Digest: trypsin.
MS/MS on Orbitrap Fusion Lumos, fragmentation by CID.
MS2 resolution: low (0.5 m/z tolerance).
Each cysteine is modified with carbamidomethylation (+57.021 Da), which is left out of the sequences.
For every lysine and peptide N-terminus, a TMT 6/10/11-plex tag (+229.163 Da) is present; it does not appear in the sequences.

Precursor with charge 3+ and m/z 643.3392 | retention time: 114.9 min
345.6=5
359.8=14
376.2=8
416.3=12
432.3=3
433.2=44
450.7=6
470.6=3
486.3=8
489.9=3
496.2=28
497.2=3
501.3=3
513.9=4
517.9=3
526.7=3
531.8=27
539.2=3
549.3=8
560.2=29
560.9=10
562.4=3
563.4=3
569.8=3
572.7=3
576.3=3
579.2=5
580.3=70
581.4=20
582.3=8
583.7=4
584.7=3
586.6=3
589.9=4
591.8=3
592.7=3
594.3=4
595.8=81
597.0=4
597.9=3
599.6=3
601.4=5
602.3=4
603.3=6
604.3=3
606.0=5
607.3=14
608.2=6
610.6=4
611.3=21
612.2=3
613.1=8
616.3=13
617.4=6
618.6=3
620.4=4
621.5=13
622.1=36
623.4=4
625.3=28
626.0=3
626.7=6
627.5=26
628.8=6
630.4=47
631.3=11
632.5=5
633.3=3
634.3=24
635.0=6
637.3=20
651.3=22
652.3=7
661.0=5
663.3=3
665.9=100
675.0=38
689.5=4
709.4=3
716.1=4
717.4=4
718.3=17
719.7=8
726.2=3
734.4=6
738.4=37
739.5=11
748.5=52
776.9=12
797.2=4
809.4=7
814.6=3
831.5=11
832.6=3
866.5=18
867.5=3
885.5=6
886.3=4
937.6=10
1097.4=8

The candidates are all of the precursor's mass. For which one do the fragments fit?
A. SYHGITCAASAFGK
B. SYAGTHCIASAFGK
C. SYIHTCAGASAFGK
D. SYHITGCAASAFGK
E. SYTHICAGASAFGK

Pick E, SYTHICAGASAFGK.

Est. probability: 99%
Ion assignments: b9++ 595.8, y3 580.3, b12++ 748.5, b10-H2O++ 630.4, y2 433.2, b11++ 675.0, y5 738.4, b8++ 560.2, b6++ 496.2, b7++ 531.8, y4-NH3 634.3, y4 651.3, y3 isotope 581.4, parent-H2O+++ 637.3, y7 866.5, b4 718.3, b4++ 359.8, y2-NH3 or b5++ 416.3, b13++ 776.9, y5 isotope 739.5, b5 831.5, y8 937.6, y9++ 549.3, y1 376.2, y9 1097.4, y4 isotope 652.3, y6 809.4, b5 isotope 832.6, y7 isotope 867.5